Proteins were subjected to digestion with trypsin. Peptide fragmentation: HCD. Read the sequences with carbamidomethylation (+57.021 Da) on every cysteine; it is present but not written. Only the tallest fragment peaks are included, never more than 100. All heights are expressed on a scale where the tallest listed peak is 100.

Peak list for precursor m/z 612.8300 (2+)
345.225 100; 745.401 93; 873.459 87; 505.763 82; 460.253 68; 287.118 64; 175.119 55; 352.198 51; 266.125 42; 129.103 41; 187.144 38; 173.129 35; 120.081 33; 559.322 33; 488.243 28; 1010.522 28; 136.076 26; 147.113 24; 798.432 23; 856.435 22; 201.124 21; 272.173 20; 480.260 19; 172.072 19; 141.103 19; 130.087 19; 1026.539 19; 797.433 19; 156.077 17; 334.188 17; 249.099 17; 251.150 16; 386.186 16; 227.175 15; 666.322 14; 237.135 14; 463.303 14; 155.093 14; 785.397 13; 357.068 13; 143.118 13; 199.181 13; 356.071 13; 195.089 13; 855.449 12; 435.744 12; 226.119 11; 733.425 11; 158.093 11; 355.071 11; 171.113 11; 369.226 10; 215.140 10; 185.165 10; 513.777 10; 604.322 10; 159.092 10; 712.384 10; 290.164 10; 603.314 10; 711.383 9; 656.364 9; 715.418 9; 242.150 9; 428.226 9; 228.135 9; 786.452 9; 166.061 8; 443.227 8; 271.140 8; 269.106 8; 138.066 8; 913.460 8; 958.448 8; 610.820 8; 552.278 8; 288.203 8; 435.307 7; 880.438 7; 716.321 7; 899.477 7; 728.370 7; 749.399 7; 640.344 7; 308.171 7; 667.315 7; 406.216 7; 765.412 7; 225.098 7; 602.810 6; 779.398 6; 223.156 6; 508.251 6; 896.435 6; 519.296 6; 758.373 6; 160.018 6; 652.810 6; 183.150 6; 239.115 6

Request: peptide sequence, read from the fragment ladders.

The uncharged mass of the precursor at m/z 612.8300 (2+) is 1223.645 Da.

The y series is read from the C-terminus and starts from water plus a proton (19.018):
y1 175.119: +156.101 = R
y2 288.203: +113.084 = L/I
y3 345.225: +57.022 = G
y4 460.253: +115.028 = perhaps D
y5 559.322: +99.069 = V
y6 745.401: +186.079 = W
y7 873.459: +128.058 = Q
y8 1010.522: +137.063 = H
MH+ - last y ion: 214.13 = a gap, perhaps L/I + T

b series read N-terminus first; origin at a proton (1.007):
b2 215.140: +214.133 = a gap, perhaps L/I + T
b3 352.198: +137.058 = H
b4 480.260: +128.062 = Q
b6 765.412: +285.152 = a gap, perhaps E + R, or V + W
b7 880.438: +115.026 = perhaps D
Subtracting water and the last b ion from MH+: 326.20 = residues left unassigned

Sequence with mass gaps: (214.133 Da)HQWV(115.026 Da)GLR. L stands for leucine or isoleucine, which have the same mass.

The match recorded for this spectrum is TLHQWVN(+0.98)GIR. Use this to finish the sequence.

TL weighs 214.132, for the gap of 214.133.
N(+0.98) weighs 115.027, for the gap of 115.026.
Total: 1223.641 Da calculated, 1223.645 Da from the precursor.

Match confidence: 0.99
Peak assignments: 345.225 y3, 745.401 y6, 873.459 y7, 505.763 y8 2+, 460.253 y4, 175.119 y1, 352.198 b3, 266.125 int. HQ, 187.144 a2, 559.322 y5, 1010.522 y8, 856.435 y7-NH3, 480.260 b4, 334.188 b3-H2O, 251.150 int. LH, 143.118 int. GI-CO, 158.093 y1-NH3, 171.113 int. GI, 215.140 b2, 604.322 precursor-NH3 2+, 159.092 imm(W), 443.227 y4-NH3, 288.203 y2, 880.438 b7, 728.370 y6-NH3, 765.412 b6, 223.156 int. LH-CO